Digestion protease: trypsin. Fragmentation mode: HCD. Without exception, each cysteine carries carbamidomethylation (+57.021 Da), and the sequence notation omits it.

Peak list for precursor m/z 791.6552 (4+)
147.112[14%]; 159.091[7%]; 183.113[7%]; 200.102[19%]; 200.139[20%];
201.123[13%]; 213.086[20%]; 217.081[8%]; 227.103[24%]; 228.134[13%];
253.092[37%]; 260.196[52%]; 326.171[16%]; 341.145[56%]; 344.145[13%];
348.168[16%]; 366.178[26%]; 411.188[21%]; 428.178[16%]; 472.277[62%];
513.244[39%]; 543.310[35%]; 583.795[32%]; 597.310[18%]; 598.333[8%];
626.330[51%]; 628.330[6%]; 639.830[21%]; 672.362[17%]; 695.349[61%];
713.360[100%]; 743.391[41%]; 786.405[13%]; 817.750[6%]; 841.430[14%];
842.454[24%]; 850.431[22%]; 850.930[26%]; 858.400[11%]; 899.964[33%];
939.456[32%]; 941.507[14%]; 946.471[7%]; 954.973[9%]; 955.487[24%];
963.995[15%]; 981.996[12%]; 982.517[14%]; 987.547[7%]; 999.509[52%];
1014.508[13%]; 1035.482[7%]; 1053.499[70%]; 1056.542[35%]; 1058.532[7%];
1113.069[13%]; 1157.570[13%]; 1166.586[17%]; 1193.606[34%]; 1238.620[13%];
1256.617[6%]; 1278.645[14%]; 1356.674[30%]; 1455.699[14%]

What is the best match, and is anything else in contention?
1. HDIFLSPENIAQVETLYHDVVAEAPDLK 0.99

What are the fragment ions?
147.112 [y1]; 260.196 [y2]; 472.277 [y4]; 543.310 [y5]; 672.362 [y6]; 743.391 [y7]; 842.454 [y8]; 1056.542 [y10]; 1193.606 [y11]; 597.310 [y11 2+]; 1356.674 [y12]; 850.431 [y15 2+]; 899.964 [y16 2+]; 963.995 [y17 2+]; 999.509 [y18 2+]; 1113.069 [y20 2+]; 817.750 [y22 3+]; 253.092 [b2]; 366.178 [b3]; 513.244 [b4]; 626.330 [b5]; 713.360 [b6]; 939.456 [b8]; 1053.499 [b9]; 1166.586 [b10]; 583.795 [b10 2+]; 841.430 [y15-H2O 2+]; 954.973 [y17-H2O 2+]; 955.487 [y17-NH3 2+]; 348.168 [b3-H2O]; 695.349 [b6-H2O]; 1035.482 [b9-H2O]; 598.333 [a5]; 183.113 [int(LS-H2O)]; 200.102 [int(AQ)]; 200.139 [int(NI-CO)]; 201.123 [int(LS)]; 213.086 [int(PD)]; 227.103 [int(PE)]; 228.134 [int(NI)]; 326.171 [int(PDL)]; 341.145 [int(PEN)]; 428.178 [int(SPEN)]; 850.930 [y15 2+ M+1]

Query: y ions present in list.
y1, y2, y4, y5, y6, y7, y8, y10, y11, y12, y15, y16, y17, y18, y20 and y22.

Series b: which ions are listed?
b2, b3, b4, b5, b6, b8, b9 and b10.

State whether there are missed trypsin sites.
No missed sites.